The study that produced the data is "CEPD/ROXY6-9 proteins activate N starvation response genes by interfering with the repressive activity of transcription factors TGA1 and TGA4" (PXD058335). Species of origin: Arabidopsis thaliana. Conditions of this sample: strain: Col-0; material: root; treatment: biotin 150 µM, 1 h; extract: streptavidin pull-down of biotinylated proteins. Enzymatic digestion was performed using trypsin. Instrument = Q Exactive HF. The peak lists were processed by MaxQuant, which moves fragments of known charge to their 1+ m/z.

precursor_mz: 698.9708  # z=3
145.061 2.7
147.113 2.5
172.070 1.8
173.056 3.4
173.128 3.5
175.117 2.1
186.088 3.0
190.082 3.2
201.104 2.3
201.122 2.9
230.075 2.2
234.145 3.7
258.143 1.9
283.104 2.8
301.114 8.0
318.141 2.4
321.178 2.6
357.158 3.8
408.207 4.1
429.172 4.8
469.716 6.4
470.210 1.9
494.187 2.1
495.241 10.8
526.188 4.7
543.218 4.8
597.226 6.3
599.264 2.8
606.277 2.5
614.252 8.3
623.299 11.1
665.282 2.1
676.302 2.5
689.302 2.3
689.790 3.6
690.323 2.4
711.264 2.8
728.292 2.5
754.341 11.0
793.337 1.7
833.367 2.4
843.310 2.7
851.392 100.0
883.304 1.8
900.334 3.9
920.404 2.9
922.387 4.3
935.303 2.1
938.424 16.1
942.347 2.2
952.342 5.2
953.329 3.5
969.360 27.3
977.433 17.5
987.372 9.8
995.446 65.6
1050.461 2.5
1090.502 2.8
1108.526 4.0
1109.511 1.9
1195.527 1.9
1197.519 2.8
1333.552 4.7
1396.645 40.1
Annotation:
147.113,y1 +K
234.145,y2 +S
321.178,y3 +S
408.207,y4 +S
495.241,y5 +S
623.299,y6 +Q
754.341,y7 +M
851.392,y8 +P
938.424,y9 +S
469.716,y9++
995.446,y10 +G
1108.526,y11 +I
173.056,b2 +DG
301.114,b3 +Q
429.172,b4 +Q
543.218,b5 +N
614.252,b6 +A
728.292,b7 +N
843.310,b8 +D
900.334,b9 +G
987.372,b10 +S
606.277,y6-NH3
920.404,y9-H2O
977.433,y10-H2O
283.104,b3-H2O
526.188,b5-NH3
597.226,b6-NH3
711.264,b7-NH3
883.304,b9-NH3
969.360,b10-H2O
145.061,a2
173.128,int(SI-CO)
186.088,int(GQ)
201.122,int(SI)
230.075,int(ND)
258.143,int(GSI)
357.158,int(PMQ)
ID: DGQQNANDGSIGSPMQSSSSK (0.99)
Calculated monoisotopic mass: 2093.8920 Da
Precursor mass error: -0.7 ppm
Matched intensity: 77%
Cleavages seen: 19 of 20
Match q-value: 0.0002
Observed mass: 2093.891 Da